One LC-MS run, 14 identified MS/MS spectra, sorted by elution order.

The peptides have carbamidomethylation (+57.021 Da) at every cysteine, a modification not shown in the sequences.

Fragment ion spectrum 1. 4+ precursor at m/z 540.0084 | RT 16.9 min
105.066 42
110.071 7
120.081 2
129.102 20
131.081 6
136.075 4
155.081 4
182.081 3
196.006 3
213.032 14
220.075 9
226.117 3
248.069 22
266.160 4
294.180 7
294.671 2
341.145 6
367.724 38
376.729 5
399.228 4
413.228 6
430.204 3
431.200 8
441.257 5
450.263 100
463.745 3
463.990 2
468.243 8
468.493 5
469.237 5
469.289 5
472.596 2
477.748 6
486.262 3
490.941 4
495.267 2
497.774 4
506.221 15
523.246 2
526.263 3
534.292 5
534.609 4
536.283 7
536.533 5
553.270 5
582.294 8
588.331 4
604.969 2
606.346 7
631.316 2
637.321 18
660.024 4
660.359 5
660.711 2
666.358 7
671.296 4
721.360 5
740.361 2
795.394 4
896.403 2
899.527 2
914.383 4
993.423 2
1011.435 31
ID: SCPGADKGPASDDPRSKHKF (prob. 90%)
Marked peaks: 294.18 is y2 | 899.53 is y7 | 450.26 is y7^2+ | 721.36 is y13^2+ | 604.97 is y17^3+ | 637.32 is y18^3+ | 248.07 is b2 | 413.23 is y3-H2O | 441.26 is y7-H2O^2+ | 220.08 is a2 | 155.08 is internal PG | 226.12 is internal PGA | 266.16 is internal KH | 341.15 is internal PGAD | 469.24 is internal PGADK | 469.29 is internal PRSK | 526.26 is internal PGADKG | 606.35 is internal PRSKH | 110.07 is H immonium | 120.08 is F immonium

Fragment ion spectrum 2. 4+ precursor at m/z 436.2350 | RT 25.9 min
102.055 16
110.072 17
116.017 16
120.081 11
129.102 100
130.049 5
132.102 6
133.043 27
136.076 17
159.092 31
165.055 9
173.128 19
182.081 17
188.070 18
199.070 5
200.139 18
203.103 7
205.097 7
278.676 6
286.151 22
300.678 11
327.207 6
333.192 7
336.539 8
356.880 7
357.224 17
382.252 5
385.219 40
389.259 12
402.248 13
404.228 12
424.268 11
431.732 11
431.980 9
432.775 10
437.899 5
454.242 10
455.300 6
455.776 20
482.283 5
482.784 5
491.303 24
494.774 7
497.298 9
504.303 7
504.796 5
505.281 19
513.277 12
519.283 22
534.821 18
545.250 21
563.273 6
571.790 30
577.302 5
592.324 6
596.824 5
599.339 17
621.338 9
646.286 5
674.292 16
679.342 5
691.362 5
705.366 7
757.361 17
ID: REVCESPRKPVAKW (prob. 99%)
Marked peaks: 205.10 is y1 | 333.19 is y2 | 404.23 is y3 | 300.68 is y5^2+ | 491.30 is y8^2+ | 534.82 is y9^2+ | 356.88 is y9^3+ | 599.34 is y10^2+ | 286.15 is b2 | 385.22 is b3 | 545.25 is b4 | 674.29 is b5 | 571.79 is b9^2+ | 705.37 is b12^2+ | 513.28 is b13^3+ | 482.78 is y8-NH3^2+ | 563.27 is b9-NH3^2+ | 357.22 is a3 | 431.73 is precursor-H2O^4+ | 431.98 is precursor-NH3^4+ | 102.06 is E immonium | 133.04 is C(cam) immonium | 159.09 is W immonium

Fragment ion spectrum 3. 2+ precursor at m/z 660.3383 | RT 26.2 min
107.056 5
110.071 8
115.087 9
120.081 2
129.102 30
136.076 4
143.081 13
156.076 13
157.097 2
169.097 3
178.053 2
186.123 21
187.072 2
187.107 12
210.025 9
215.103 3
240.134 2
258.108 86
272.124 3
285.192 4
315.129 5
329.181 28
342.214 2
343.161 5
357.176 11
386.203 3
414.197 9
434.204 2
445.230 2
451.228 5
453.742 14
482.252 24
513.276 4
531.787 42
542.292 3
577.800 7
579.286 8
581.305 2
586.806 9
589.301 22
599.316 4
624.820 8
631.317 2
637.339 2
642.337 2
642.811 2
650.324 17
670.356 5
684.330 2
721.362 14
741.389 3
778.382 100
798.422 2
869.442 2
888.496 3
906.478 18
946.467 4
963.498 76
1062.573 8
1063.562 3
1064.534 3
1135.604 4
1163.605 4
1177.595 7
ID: AADVGKGAAQREF (prob. 99%)
Marked peaks: 451.23 is y3 | 579.29 is y4 | 650.32 is y5 | 721.36 is y6 | 778.38 is y7 | 906.48 is y8 | 453.74 is y8^2+ | 963.50 is y9 | 482.25 is y9^2+ | 1062.57 is y10 | 531.79 is y10^2+ | 1177.60 is y11 | 589.30 is y11^2+ | 624.82 is y12^2+ | 143.08 is b2 | 258.11 is b3 | 357.18 is b4 | 414.20 is b5 | 542.29 is b6 | 599.32 is b7 | 670.36 is b8 | 741.39 is b9 | 869.44 is b10 | 513.28 is b11^2+ | 577.80 is b12^2+ | 434.20 is y3-NH3 | 445.23 is y8-NH3^2+ | 946.47 is y9-NH3 | 581.31 is b7-H2O | 115.09 is a2 | 329.18 is a4 | 386.20 is a5 | 129.10 is internal VG-CO | 157.10 is internal VG | 186.12 is internal GK | 187.07 is internal AD | 187.11 is internal DV-CO | 215.10 is internal DV | 272.12 is internal DVG | 285.19 is internal VGK | 342.21 is internal VGKG | 343.16 is internal ADVG | 120.08 is F immonium

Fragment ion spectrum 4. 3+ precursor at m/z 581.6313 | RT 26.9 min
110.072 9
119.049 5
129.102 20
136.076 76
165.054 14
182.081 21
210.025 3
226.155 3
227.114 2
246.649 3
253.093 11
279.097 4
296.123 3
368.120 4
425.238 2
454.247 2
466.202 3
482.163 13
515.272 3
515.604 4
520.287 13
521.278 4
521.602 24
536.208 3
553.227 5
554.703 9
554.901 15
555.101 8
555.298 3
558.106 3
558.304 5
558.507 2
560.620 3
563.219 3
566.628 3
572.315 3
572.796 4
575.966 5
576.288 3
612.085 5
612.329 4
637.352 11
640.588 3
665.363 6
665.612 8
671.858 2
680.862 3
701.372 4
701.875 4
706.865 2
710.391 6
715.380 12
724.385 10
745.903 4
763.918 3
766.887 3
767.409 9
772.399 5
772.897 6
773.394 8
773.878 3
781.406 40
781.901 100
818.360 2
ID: SRIYPKGTRVDSSNY (prob. 90%)
Marked peaks: 182.08 is y1 | 296.12 is y2 | 520.29 is b4 | 637.35 is b11^2+ | 724.39 is b13^2+ | 781.41 is b14^2+ | 279.10 is y2-NH3 | 227.11 is b2-NH3 | 671.86 is b12-H2O^2+ | 715.38 is b13-H2O^2+ | 772.40 is b14-H2O^2+ | 772.90 is b14-NH3^2+ | 136.08 is Y immonium | 773.39 is b14-NH3^2+ M+1

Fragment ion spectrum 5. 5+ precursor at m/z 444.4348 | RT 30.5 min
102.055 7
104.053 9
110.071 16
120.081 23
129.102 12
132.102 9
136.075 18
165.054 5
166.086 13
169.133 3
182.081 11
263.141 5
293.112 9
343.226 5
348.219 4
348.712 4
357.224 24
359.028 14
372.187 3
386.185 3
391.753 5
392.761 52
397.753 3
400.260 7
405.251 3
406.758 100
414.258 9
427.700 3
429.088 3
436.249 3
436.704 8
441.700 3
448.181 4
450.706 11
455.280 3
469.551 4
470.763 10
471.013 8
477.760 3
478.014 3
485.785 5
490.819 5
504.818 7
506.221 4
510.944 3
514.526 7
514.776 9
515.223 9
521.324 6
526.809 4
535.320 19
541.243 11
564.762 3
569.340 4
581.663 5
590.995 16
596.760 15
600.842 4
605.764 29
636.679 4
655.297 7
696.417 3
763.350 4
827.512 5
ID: LRRTVSVPVEGRPHGEHEY (prob. 90%)
Marked peaks: 182.08 is y1 | 448.18 is y3 | 541.24 is y9^2+ | 605.76 is y10^2+ | 655.30 is y11^2+ | 469.55 is y12^3+ | 357.22 is b6^2+ | 406.76 is b7^2+ | 455.28 is b8^2+ | 504.82 is b9^2+ | 569.34 is b10^2+ | 591.00 is b16^3+ | 636.68 is b17^3+ | 293.11 is y2-H2O | 596.76 is y10-H2O^2+ | 696.42 is b6-NH3 | 348.22 is b6-H2O^2+ | 348.71 is b6-NH3^2+ | 397.75 is b7-H2O^2+ | 414.26 is internal RRT | 102.06 is E immonium | 110.07 is H immonium | 136.08 is Y immonium

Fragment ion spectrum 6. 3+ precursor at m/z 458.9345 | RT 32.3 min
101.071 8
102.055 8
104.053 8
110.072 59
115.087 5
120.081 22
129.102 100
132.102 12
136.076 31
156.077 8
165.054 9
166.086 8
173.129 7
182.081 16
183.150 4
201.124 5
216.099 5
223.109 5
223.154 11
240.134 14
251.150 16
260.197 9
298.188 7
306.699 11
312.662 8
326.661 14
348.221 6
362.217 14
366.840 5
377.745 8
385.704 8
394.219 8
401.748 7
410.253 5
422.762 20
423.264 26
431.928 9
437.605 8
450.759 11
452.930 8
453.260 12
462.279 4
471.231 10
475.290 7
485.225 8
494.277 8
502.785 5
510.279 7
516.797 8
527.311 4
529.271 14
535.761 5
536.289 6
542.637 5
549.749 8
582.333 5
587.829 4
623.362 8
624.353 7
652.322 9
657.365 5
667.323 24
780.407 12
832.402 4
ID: KARGNIM(ox)LSQKL (prob. 90%)
Marked peaks: 132.10 is y1 | 260.20 is y2 | 475.29 is y4 | 510.28 is y9^2+ | 527.31 is b5 | 394.22 is b7^2+ | 450.76 is b8^2+ | 494.28 is b9^2+ | 623.36 is b6-NH3 | 385.70 is b7-NH3^2+ | 437.61 is precursor-CH4SO^3+ | 452.93 is precursor-H2O^3+ | 453.26 is precursor-NH3^3+ | 101.07 is Q immonium | 104.05 is M immonium

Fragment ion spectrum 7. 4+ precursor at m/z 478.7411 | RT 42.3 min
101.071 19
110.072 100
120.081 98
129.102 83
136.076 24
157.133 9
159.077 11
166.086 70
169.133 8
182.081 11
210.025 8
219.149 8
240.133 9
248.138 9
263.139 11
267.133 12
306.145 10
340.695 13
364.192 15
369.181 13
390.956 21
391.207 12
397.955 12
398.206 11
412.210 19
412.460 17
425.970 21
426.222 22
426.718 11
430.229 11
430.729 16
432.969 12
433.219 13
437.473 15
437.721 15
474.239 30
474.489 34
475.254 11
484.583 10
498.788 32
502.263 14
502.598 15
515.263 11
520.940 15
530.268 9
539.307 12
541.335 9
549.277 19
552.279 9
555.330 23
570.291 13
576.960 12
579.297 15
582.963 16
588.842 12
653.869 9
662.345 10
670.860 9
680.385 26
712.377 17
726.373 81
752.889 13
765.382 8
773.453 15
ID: (pyro)-QKERETPPRFAQHGTF (prob. 99%)
Marked peaks: 166.09 is y1 | 267.13 is y2 | 579.30 is y10^2+ | 515.26 is y13^3+ | 240.13 is b2 | 369.18 is b3 | 263.14 is b4^2+ | 426.72 is b7^2+ | 662.35 is b11^2+ | 726.37 is b12^2+ | 484.58 is b12^3+ | 530.27 is b13^3+ | 549.28 is b14^3+ | 582.96 is b15^3+ | 306.15 is y3-H2O | 570.29 is y10-H2O^2+ | 474.24 is precursor-H2O^4+ | 474.49 is precursor-NH3^4+ | 159.08 is internal GT | 101.07 is Q immonium | 110.07 is H immonium | 120.08 is F immonium

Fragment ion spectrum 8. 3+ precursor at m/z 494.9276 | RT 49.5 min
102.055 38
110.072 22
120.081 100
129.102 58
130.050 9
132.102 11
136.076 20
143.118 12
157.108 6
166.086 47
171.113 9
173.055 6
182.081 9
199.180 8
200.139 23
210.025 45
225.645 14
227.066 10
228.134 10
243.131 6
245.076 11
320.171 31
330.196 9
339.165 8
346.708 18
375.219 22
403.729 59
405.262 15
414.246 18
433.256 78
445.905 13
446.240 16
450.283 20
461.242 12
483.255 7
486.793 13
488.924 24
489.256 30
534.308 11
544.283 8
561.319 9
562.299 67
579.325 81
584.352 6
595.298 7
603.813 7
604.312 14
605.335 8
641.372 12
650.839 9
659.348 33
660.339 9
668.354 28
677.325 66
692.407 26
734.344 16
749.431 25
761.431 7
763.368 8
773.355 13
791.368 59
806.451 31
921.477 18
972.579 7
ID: RYLEDGGLERKF (prob. 99%)
Marked peaks: 166.09 is y1 | 450.28 is y3 | 225.65 is y3^2+ | 579.33 is y4 | 692.41 is y5 | 346.71 is y5^2+ | 749.43 is y6 | 375.22 is y6^2+ | 806.45 is y7 | 403.73 is y7^2+ | 921.48 is y8 | 461.24 is y8^2+ | 320.17 is b2 | 433.26 is b3 | 562.30 is b4 | 677.33 is b5 | 339.17 is b5^2+ | 734.34 is b6 | 791.37 is b7 | 595.30 is b10^2+ | 659.35 is b11^2+ | 561.32 is y4-H2O | 544.28 is b4-H2O | 773.36 is b7-H2O | 650.84 is b11-NH3^2+ | 405.26 is a3 | 763.37 is a7 | 488.92 is precursor-H2O^3+ | 489.26 is precursor-NH3^3+ | 143.12 is internal GL-CO | 171.11 is internal GL | 173.06 is internal DG | 227.07 is internal ED-H2O | 228.13 is internal GGL | 245.08 is internal ED | 414.25 is internal ERK | 102.06 is E immonium | 120.08 is F immonium | 136.08 is Y immonium

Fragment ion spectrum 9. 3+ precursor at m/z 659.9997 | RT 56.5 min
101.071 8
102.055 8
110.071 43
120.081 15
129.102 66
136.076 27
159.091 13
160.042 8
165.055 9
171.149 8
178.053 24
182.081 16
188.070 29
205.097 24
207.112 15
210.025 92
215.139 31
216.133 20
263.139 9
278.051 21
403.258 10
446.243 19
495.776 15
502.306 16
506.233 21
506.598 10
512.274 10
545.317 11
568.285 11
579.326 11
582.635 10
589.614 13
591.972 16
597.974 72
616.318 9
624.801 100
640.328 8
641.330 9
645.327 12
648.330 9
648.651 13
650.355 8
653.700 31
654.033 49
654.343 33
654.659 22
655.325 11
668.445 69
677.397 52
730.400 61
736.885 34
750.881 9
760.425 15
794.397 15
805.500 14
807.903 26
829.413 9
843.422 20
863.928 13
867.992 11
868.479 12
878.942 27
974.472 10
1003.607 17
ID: AYRDLQTREDIRNAAW (prob. 90%)
Marked peaks: 205.10 is y1 | 730.40 is y6 | 974.47 is y8 | 616.32 is y10^2+ | 736.89 is y12^2+ | 794.40 is y13^2+ | 506.23 is b4 | 624.80 is b10^2+ | 863.93 is y14-NH3^2+ | 750.88 is b12-NH3^2+ | 807.90 is b13-NH3^2+ | 843.42 is b14-NH3^2+ | 878.94 is b15-NH3^2+ | 207.11 is a2 | 101.07 is Q immonium | 102.06 is E immonium | 136.08 is Y immonium | 159.09 is W immonium

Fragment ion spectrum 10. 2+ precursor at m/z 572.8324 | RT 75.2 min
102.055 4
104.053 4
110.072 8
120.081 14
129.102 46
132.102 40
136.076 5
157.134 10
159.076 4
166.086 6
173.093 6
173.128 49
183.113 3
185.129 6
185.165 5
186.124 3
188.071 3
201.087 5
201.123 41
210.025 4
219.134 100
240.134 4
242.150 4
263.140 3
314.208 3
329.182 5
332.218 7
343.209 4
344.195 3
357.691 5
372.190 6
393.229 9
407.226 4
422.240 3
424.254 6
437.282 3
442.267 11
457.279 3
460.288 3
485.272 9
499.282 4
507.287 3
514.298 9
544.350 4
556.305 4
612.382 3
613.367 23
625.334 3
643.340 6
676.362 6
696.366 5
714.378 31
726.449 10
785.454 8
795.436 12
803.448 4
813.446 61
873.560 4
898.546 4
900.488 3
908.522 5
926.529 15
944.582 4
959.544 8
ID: AEKLGGSAVISL (prob. 99%)
Marked peaks: 132.10 is y1 | 219.13 is y2 | 332.22 is y3 | 944.58 is y10 | 201.09 is b2 | 329.18 is b3 | 442.27 is b4 | 499.28 is b5 | 556.31 is b6 | 643.34 is b7 | 714.38 is b8 | 357.69 is b8^2+ | 813.45 is b9 | 407.23 is b9^2+ | 926.53 is b10 | 507.29 is b11^2+ | 201.12 is y2-H2O | 314.21 is y3-H2O | 424.25 is b4-H2O | 625.33 is b7-H2O | 696.37 is b8-H2O | 795.44 is b9-H2O | 908.52 is b10-H2O | 173.09 is a2 | 785.45 is a9 | 159.08 is internal SA | 102.06 is E immonium

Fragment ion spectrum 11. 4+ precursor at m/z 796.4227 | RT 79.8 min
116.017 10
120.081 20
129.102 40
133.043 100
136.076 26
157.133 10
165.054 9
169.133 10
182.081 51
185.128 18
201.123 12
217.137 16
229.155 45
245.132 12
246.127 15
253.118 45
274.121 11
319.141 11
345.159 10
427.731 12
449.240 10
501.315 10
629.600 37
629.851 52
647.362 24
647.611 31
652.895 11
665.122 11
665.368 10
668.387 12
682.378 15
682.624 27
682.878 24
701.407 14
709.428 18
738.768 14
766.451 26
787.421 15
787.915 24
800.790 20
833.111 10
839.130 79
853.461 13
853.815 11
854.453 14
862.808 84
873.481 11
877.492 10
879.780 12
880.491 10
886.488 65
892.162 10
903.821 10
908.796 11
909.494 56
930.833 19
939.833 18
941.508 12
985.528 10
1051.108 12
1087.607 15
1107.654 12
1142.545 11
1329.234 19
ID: LAKNSKPIHTTILNPHVHVIGEDAACIAY (prob. 90%)
Marked peaks: 182.08 is y1 | 253.12 is y2 | 185.13 is b2 | 709.43 is b13^2+ | 766.45 is b14^2+ | 1051.11 is b19^2+ | 1107.65 is b20^2+ | 738.77 is b20^3+ | 800.79 is b22^3+ | 839.13 is b23^3+ | 862.81 is b24^3+ | 1329.23 is b25^2+ | 886.49 is b25^3+ | 939.83 is b26^3+ | 157.13 is a2 | 345.16 is internal ACI | 133.04 is C(cam) immonium | 136.08 is Y immonium

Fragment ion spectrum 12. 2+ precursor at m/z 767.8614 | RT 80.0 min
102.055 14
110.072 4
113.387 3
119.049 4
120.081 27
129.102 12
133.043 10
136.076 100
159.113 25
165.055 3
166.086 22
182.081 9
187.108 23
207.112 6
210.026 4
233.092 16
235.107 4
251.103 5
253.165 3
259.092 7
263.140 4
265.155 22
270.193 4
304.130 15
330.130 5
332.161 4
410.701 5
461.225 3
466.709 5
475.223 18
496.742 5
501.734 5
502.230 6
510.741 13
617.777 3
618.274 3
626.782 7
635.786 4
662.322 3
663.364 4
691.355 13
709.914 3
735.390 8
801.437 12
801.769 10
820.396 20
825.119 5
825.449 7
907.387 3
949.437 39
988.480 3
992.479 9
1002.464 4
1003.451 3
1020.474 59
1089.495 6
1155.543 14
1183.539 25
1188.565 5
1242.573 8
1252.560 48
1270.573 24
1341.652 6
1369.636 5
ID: LRSNGYEEAYSVF (prob. 99%)
Marked peaks: 166.09 is y1 | 265.16 is y2 | 270.19 is b2 | 691.36 is b6 | 820.40 is b7 | 410.70 is b7^2+ | 949.44 is b8 | 475.22 is b8^2+ | 1020.47 is b9 | 510.74 is b9^2+ | 1183.54 is b10 | 1270.57 is b11 | 635.79 is b11^2+ | 1369.64 is b12 | 253.17 is b2-NH3 | 466.71 is b8-NH3^2+ | 1002.46 is b9-H2O | 1003.45 is b9-NH3 | 501.73 is b9-H2O^2+ | 502.23 is b9-NH3^2+ | 1252.56 is b11-H2O | 626.78 is b11-H2O^2+ | 992.48 is a9 | 1155.54 is a10 | 1242.57 is a11 | 1341.65 is a12 | 159.11 is internal SV-CO | 187.11 is internal SV | 207.11 is internal AY-CO | 233.09 is internal YS-H2O | 235.11 is internal AY | 251.10 is internal YS | 259.09 is internal EE | 330.13 is internal EEA | 102.06 is E immonium | 120.08 is F immonium | 136.08 is Y immonium

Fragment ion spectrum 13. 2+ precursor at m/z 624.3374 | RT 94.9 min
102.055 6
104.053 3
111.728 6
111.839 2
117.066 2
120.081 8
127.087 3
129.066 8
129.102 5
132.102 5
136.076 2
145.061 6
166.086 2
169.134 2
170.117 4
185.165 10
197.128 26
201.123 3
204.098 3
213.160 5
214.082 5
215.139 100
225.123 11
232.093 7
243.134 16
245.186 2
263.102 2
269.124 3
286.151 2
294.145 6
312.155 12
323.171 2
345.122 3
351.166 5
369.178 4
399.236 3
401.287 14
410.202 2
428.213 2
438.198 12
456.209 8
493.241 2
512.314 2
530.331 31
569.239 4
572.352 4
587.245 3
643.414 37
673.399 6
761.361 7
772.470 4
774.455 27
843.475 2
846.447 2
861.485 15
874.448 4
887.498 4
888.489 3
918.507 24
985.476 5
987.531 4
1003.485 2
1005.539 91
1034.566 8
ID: EISGSMIERIL (prob. 99%)
Marked peaks: 132.10 is y1 | 245.19 is y2 | 401.29 is y3 | 530.33 is y4 | 643.41 is y5 | 774.46 is y6 | 861.49 is y7 | 918.51 is y8 | 1005.54 is y9 | 243.13 is b2 | 1003.49 is b9 | 512.31 is y4-H2O | 843.48 is y7-H2O | 987.53 is y9-H2O | 225.12 is b2-H2O | 312.16 is b3-H2O | 369.18 is b4-H2O | 456.21 is b5-H2O | 587.25 is b6-H2O | 985.48 is b9-H2O | 493.24 is b9-H2O^2+ | 102.06 is a1 | 215.14 is a2 | 117.07 is internal SG-CO | 145.06 is internal SG | 201.12 is internal IS | 214.08 is internal SGS-H2O | 232.09 is internal SGS | 286.15 is internal ER | 399.24 is internal IER | 104.05 is M immonium

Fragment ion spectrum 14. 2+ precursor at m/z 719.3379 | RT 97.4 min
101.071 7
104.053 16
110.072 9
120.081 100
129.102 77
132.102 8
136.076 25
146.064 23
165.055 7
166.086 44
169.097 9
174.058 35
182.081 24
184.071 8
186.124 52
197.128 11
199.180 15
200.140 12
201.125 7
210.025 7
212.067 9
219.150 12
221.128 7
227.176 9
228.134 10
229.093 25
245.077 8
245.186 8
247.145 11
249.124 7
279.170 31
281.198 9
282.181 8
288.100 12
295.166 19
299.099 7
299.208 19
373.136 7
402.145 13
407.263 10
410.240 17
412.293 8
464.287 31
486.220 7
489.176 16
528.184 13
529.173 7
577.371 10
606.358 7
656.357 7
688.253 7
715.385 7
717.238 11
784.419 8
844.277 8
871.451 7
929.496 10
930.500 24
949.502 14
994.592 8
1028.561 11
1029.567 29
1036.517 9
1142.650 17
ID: (ac)-MNNSGADEIGKLF (prob. 99%)
Marked peaks: 166.09 is y1 | 279.17 is y2 | 407.26 is y3 | 464.29 is y4 | 577.37 is y5 | 949.50 is y9 | 174.06 is b1 | 288.10 is b2 | 402.15 is b3 | 489.18 is b4 | 528.18 is b5-H2O | 529.17 is b5-NH3 | 844.28 is b8-NH3 | 146.06 is a1 | 299.21 is internal IGK | 373.14 is internal GADE | 412.29 is internal IGKL | 104.05 is M immonium | 120.08 is F immonium

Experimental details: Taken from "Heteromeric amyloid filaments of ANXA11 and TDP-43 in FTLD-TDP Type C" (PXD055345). Sample organism: Homo sapiens. Sample details: material: prefrontal cortex, sarkosyl-insoluble filament extract; clinical group: FTLD-TDP type C; extract: sarkosyl-insoluble, chymotrypsin digest; fraction: 3. Proteins were subjected to digestion with chymotrypsin. Peptides were fragmented with HCD and the spectra were recorded on Q Exactive Plus.